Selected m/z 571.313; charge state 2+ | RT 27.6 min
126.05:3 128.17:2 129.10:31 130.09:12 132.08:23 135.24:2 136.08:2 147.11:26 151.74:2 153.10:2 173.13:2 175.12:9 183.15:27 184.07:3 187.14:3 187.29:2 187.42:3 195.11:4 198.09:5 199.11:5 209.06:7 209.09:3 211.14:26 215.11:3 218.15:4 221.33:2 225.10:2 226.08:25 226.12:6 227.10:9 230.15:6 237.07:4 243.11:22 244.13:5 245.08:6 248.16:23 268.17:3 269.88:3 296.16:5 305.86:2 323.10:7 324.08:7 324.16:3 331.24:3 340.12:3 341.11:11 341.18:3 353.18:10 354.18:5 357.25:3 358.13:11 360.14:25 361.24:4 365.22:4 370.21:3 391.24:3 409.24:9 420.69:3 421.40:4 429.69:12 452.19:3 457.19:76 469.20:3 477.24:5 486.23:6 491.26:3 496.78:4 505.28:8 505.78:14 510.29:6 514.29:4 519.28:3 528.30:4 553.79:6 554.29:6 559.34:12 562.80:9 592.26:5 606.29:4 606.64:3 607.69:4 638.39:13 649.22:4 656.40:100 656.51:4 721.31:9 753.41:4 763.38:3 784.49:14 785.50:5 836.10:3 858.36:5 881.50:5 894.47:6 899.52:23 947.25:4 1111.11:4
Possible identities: {"NQDKPPTLTK": "99%"}
Mods: none; Molecular formula: C49H84N14O17; Calculated mass: 1140.6139 Da; Bonds covered: 8 of 9; Protein match: Ceramide synthase 5 (CERS5, Q8N5B7); Neutral mass: 1140.611 Da; Residues the ladder does not order: P6-T7
Peak identities: 129.10 is y1-H2O | 130.09 is y1-NH3 | 147.11 is y1 | 195.11 is int(PP) | 199.11 is int(PT) | 215.11 is a2 | 225.10 is b2-H2O | 226.08 is b2-NH3 | 230.15 is y2-H2O | 243.11 is b2 | 244.13 is int(DK) | 248.16 is y2 | 296.16 is int(PPT) | 340.12 is b3-H2O | 341.11 is b3-NH3 | 341.18 is int(DKP) | 358.13 is b3 | 361.24 is y3 | 409.24 is int(PPTL) | 469.20 is b4-NH3 | 486.23 is b4 | 505.28 is y9-H2O++ | 505.78 is y9-NH3++ | 510.29 is int(PPTLT) | 514.29 is y9++ | 559.34 is y5 | 562.80 is parent-NH3++ | 638.39 is y6-H2O | 656.40 is y6 | 784.49 is y7 | 881.50 is y8-H2O | 894.47 is b8 | 899.52 is y8

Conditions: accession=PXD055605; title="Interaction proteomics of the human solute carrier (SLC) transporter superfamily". The sample was prepared from Homo sapiens. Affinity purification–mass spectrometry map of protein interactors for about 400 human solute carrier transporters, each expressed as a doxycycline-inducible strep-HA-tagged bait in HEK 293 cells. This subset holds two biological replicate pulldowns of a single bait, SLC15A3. Sample conditions: strain: HEK 293 Jump In T-REx; material: cells; genotype: overexpression of strep-HA-tagged SLC15A3; treatment: doxycycline induction; dose: 1 µg/mL doxycycline; time: 24 h induction; medium: high-glucose DMEM with 10% FBS; extract: StrepTactin affinity purification. Cleaved with trypsin. The fragmentation method was HCD, and the measurements were made on Q Exactive.